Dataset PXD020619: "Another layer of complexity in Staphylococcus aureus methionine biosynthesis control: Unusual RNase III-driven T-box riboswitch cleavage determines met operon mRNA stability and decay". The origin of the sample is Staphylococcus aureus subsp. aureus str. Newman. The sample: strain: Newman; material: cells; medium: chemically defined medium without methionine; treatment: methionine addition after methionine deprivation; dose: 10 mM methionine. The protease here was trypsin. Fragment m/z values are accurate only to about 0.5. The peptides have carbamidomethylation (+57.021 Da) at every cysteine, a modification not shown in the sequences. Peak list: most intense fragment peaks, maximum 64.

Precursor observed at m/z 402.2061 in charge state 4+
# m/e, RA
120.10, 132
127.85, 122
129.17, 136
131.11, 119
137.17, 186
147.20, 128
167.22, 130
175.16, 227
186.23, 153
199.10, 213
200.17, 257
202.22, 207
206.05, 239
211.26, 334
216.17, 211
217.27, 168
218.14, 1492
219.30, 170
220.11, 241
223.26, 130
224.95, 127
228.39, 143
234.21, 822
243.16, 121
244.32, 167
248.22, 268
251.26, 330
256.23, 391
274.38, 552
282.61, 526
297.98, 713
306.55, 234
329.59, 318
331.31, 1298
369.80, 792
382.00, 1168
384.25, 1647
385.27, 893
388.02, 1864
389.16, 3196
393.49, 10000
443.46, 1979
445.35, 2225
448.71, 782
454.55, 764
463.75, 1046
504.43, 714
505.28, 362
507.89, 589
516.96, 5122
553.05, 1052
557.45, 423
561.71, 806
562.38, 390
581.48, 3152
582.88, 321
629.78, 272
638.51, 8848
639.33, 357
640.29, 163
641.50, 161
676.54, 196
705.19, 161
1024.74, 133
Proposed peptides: {"HLDTDRFFENIAK": "99%"}
Modified residues: none
Elemental formula: C72H108N20O22
Theoretical neutral mass: 1604.7947 Da
Bonds covered: 8 of 12
Protein match: 5-methyltetrahydrofolate-homocysteine methyltransferase (metH, A0A0H3KAS5)
Organism: Staphylococcus aureus
Order taken from the database: H1-L2, D3-T4, D5-R6, A12-K13
Fragment matches:
mz,ion
200.17,y2-H2O
218.14,y2
234.21,b4²⁺
251.26,b2
331.31,y3
369.80,b6²⁺
388.02,b9³⁺
443.46,b7²⁺
445.35,y4
463.75,b11³⁺
507.89,b8-H2O²⁺
516.96,b8²⁺
557.45,y5-NH3
561.71,y9-H2O²⁺ or y9-NH3²⁺
581.48,b9²⁺
638.51,b10²⁺